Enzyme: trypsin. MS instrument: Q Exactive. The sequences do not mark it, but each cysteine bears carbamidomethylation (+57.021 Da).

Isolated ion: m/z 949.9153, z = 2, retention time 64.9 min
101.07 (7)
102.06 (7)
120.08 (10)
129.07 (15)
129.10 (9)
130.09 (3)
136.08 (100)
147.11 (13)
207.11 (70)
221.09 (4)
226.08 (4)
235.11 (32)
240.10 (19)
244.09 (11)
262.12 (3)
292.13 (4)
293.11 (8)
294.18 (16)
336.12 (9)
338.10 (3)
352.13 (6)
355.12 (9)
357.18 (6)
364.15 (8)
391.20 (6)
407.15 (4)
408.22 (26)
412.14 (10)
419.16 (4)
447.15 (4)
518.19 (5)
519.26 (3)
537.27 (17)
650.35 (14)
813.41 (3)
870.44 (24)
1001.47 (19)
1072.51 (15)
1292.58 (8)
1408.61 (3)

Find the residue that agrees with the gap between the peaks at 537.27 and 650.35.
The residue mass of leucine or isoleucine (L/I) is 113.08, which matches the gap of 113.08.

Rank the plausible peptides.
AYEQDGYAMGYLENFK [99%]

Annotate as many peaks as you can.
imm. Q (101.07), imm. E (102.06), imm. F (120.08), y1-H2O (129.10), y1-NH3 (130.09), imm. Y (136.08), y1 (147.11), a2 (207.11), internal GY (221.09), b2 (235.11), internal QD (244.09), internal NF (262.12), internal GYA (292.13), internal YE (293.11), y2 (294.18), internal DGY (336.12), internal MGY (352.13), internal LEN (357.18), b3 (364.15), y3-NH3 (391.20), internal DGYA (407.15), y3 (408.22), y4-H2O (519.26), y4 (537.27), y5 (650.35), y6 (813.41), y7 (870.44), y8 (1001.47), y9 (1072.51), y11 (1292.58)

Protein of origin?
Flagellar hook protein FlgE (HMPREF9195_01563, A0AA87NRA0, Treponema medium), residues 337 to 352.